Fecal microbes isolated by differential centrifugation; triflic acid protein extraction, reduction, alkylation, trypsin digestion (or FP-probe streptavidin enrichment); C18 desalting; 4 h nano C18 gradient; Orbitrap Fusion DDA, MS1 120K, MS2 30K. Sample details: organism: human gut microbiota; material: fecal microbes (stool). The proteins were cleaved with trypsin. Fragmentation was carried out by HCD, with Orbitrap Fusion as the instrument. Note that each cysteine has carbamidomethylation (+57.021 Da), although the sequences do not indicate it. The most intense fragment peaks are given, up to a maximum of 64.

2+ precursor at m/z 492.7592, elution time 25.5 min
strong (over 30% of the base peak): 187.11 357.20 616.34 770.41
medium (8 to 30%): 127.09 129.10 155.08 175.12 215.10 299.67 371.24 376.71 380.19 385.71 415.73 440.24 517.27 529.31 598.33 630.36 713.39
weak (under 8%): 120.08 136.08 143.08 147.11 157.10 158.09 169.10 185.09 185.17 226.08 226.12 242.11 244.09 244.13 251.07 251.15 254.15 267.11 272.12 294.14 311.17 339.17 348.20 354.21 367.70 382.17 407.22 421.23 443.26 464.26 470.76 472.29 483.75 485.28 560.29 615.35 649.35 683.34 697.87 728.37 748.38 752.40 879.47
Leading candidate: DVGPSGTPVR
P(correct): 0.99
Other possibilities: none
Modifications: none
Formula: C41H69N13O15
Error: +0.2 ppm
Observed mass: 983.504 Da
Order not shown by the fragments: D1-V2, P8-V9
Fragment matches:
int. GP-CO 127.09
int. VG-CO 129.10
int. GP 155.08
int. VG 157.10
y1-NH3 158.09
y1 175.12
int. PS 185.09
a2 187.11
b2 215.10
int. GPS 242.11
a3 244.13
int. VGP 254.15
b3 272.12
y6-H2O++ 299.67
y7-H2O++ 348.20
y3-NH3 354.21
y7++ 357.20
y3 371.24
y8-H2O++ 376.71
y8++ 385.71
y4 472.29
parent-H2O++ 483.75
y5 529.31
y6-H2O 598.33
y6 616.34
y7 713.39
y8-H2O 752.40
y8 770.41